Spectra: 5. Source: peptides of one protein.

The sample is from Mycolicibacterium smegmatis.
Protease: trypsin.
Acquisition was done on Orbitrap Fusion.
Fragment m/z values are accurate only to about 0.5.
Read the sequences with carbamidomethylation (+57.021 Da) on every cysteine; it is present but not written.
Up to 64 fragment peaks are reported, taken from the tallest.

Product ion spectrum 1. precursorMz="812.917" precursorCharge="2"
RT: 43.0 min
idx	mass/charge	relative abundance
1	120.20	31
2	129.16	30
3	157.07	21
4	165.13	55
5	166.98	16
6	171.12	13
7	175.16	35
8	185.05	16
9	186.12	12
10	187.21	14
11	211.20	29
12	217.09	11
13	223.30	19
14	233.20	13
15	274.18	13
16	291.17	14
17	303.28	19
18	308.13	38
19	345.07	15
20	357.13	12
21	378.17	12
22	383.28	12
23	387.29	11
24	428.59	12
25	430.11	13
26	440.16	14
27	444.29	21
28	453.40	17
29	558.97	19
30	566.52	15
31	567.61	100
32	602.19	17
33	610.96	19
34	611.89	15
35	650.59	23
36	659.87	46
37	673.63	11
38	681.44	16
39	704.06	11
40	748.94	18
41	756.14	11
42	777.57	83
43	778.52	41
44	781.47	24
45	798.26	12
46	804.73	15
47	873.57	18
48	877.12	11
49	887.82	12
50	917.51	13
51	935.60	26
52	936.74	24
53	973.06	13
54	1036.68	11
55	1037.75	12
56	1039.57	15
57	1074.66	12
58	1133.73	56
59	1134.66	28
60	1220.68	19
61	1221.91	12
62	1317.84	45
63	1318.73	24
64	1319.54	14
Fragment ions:
175.16,y1 +R
274.18,y2 +V
387.29,y3 +L
444.29,y4 +G
777.57,y7 +PHV
935.60,y9 +GT
1036.68,y10 +T
1133.73,y11 +P
567.61,y11^2
1220.68,y12 +S
1317.84,y13 +P
308.13,b2 +FC
157.07,y1-H2O
610.96,y12^2 or b12-H2O^2
917.51,a9 or y9-H2O
778.52,y7 isotope
1134.66,y11 isotope
1318.73,y13 isotope
Assignment: FCPSPTGTPHVGLVR (0.99)

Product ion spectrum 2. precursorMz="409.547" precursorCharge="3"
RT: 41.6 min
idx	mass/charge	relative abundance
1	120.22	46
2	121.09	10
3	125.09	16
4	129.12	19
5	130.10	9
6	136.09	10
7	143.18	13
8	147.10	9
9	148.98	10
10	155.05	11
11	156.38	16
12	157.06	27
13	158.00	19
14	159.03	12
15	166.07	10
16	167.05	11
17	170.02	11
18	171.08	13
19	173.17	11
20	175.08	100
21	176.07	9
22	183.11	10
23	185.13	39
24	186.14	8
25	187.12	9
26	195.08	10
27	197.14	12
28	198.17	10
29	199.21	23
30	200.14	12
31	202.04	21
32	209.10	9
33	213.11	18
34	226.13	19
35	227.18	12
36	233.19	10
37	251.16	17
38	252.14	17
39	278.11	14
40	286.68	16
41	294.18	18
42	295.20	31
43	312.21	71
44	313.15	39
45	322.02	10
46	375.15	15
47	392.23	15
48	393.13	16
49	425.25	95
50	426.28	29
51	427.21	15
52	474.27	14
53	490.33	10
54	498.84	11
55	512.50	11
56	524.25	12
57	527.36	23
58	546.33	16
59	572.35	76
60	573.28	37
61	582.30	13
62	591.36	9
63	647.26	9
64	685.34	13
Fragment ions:
175.08,y1 +R
312.21,y2 +H
425.25,y3 +L
572.35,y4 +F
685.34,y5 +L
213.11,b2 +DP
294.18,y2-H2O
295.20,y2-NH3
195.08,b2-H2O
185.13,a2
120.22,imm F
426.28,y3 isotope
573.28,y4 isotope
Assignment: DPQSNLFLHR (0.99)

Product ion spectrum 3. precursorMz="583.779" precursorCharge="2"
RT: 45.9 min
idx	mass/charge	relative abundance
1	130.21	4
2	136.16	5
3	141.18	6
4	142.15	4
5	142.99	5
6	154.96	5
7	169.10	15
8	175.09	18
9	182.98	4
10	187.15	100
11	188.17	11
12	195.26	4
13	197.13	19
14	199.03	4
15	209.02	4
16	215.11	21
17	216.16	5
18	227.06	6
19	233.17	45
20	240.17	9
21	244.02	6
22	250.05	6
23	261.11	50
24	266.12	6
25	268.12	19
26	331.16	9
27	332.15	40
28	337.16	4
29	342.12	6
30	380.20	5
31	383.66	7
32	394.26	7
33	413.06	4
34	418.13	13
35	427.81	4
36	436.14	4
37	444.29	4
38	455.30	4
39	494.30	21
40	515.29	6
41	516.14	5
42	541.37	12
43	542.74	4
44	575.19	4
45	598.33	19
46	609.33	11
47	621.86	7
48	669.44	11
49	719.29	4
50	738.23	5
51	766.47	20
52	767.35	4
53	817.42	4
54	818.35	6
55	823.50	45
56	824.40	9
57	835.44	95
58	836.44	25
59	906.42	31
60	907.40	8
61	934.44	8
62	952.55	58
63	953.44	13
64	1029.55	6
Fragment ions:
175.09,y1 +R
494.30,y4 +FTA
609.33,y5 +D
835.44,y7 +PE
418.13,y7^2
906.42,y8 +A
261.11,b2 +M[+15.9949]L
332.15,b3 +A
817.42,y7-H2O
818.35,y7-NH3
233.17,a2
836.44,y7 isotope
907.40,y8 isotope
Assignment: M[+15.9949]LAPEDFTAR (0.99)

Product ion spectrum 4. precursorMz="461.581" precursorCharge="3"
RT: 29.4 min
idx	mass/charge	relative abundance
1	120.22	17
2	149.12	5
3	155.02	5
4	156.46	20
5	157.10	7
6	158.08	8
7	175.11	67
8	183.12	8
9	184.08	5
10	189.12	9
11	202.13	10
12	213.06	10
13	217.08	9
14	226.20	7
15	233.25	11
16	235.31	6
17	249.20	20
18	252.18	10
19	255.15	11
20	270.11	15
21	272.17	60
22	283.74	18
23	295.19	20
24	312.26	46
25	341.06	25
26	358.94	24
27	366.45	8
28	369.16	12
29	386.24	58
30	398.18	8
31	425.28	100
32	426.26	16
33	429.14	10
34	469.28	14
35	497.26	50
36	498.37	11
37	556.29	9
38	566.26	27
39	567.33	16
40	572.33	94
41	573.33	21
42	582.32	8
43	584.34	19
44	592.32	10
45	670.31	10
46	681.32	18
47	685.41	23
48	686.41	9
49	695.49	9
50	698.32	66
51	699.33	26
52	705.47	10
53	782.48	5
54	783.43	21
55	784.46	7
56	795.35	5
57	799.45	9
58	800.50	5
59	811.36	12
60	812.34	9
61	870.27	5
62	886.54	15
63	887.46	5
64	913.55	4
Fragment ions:
175.11,y1 +R
312.26,y2 +H
425.28,y3 +L
572.33,y4 +F
685.41,y5 +L
799.45,y6 +N
886.54,y7 +S
556.29,y9^2 +PQ
272.17,b2 +RD
369.16,b3 +P
497.26,b4 +Q
249.20,b4^2
584.34,b5 +S
698.32,b6 +N
811.36,b7 +L
158.08,y1-NH3
295.19,y2-NH3
782.48,y6-NH3
255.15,b2-NH3
566.26,b5-H2O
283.74,b5-H2O^2
469.28,a4
120.22,imm F
426.26,y3 isotope
498.37,b4 isotope
573.33,y4 isotope
686.41,y5 isotope
699.33,b6 isotope
800.50,y6 isotope
887.46,y7 isotope
Assignment: RDPQSNLFLHR (0.99)

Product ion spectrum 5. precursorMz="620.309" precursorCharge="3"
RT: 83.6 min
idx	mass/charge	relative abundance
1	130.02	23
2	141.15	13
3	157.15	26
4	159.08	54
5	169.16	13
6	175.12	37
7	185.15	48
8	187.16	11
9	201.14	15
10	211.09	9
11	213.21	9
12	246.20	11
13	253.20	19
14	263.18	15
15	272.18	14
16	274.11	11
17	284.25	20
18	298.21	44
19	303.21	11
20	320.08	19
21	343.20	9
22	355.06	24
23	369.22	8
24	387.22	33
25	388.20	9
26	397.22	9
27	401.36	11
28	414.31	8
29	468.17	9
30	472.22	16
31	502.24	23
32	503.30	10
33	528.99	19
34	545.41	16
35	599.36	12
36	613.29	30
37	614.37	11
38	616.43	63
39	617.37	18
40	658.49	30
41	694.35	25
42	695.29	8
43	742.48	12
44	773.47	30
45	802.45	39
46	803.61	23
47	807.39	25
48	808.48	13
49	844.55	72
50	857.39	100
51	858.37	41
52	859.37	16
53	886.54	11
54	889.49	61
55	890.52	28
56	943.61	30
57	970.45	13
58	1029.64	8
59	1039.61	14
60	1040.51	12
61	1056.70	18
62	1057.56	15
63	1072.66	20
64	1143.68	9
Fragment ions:
175.12,y1 +R
274.11,y2 +V
387.22,y3 +L
616.43,y5 +ND
802.45,y6 +W
889.49,y7 +S
401.36,b3 +LRM
201.14,b3^2
613.29,b5 +PD
742.48,b6 +E
857.39,b7 +D
970.45,b8 +L
157.15,y1-H2O
599.36,y5-NH3
253.20,b2-NH3
502.24,y4 or y8^2
159.08,imm W
388.20,y3 isotope
614.37,b5 isotope
617.37,y5 isotope
803.61,y6 isotope
858.37,b7 isotope
890.52,y7 isotope
Assignment: LRMPDEDLSWNDLVR (0.99)

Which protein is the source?
Glutamate--tRNA ligase (gltX, A0QUY7).

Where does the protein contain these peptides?
FCPSPTGTPHVGLVR (10-24), LRMPDEDLSWNDLVR (157-171), RDPQSNLFLHR (260-270), DPQSNLFLHR (261-270), MLAPEDFTAR (333-342).

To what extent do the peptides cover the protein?
51 of 486 residues covered (10%).